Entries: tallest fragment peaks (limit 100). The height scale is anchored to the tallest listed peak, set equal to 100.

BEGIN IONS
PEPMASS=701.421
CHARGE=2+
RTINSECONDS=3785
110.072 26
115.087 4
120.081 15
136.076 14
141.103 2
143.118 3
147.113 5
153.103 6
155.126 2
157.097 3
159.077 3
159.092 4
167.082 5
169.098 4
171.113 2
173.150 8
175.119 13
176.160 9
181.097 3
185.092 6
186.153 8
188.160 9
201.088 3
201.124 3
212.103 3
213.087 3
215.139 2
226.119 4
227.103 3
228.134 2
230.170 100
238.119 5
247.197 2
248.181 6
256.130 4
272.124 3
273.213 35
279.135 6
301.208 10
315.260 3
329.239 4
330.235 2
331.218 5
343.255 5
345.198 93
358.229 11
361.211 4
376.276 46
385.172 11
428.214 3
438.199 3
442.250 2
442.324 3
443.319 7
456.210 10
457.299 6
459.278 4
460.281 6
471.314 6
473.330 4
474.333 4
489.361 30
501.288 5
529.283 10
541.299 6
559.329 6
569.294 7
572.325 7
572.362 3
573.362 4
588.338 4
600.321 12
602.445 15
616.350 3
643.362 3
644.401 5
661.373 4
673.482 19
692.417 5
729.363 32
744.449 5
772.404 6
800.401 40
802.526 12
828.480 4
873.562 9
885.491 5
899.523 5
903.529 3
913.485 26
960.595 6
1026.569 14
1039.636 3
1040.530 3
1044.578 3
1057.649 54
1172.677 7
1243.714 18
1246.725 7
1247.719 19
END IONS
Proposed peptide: [TMT6plex]-DPSAEALLK[TMT6plex]
ID confidence: 99%
Mods: a TMT 6/10/11-plex tag on the N-terminus and a TMT 6/10/11-plex tag on K9; Chemical formula: C57[13C]8H110N12[15N]2O19; Monoisotopic mass: 1400.8281 Da; Matched intensity: 60%; Protein: LD37516p (Dmel\CG11771, Q9VC06); Order not fixed by the main ion series: none
Peak identities: 157.097 int PS-28; 159.077 int SA; 167.082 int PS-18; 185.092 int PS; 201.088 int AE; 230.170 whole tag; 238.119 int PSA-18; 256.130 int PSA; 272.124 int AEA; 345.198 b1; 376.276 y1; 385.172 int PSAE; 442.250 b2; 456.210 int PSAEA; 489.361 y2; 501.288 a3; 529.283 b3; 569.294 int PSAEAL; 572.325 a4; 600.321 b4; 602.445 y3; 673.482 y4; 692.417 p-18^2; 729.363 b5; 772.404 a6; 800.401 b6; 802.526 y5; 873.562 y6; 885.491 a7; 913.485 b7; 960.595 y7; 1026.569 b8; 1039.636 y8-18; 1057.649 y8

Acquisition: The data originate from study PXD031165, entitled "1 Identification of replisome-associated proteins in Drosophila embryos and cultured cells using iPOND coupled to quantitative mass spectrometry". Material from Drosophila melanogaster was analysed. Recorded for this sample: extract: iPOND streptavidin pull-down of EdU-labelled nascent chromatin; multiplexed conditions: EdU pulse and thymidine chase replicates. Proteins were proteolysed with trypsin. Fragmentation | HCD.